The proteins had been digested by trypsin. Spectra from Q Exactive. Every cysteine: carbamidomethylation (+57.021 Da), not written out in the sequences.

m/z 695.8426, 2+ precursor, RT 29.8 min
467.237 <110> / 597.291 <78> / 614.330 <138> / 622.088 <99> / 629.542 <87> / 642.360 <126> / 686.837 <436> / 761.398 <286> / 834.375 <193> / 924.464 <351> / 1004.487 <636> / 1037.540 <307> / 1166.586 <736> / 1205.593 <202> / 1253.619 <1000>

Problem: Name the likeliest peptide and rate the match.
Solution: HSELYFGPGEVR [secure, 99%]

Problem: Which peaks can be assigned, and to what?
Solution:
597.291,y6-NH3
614.330,y6
686.837,p-H2O^2+
761.398,y7
834.375,b7
924.464,y8
1037.540,y9
1166.586,y10
1253.619,y11

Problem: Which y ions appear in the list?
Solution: y6, y7, y8, y9, y10 and y11.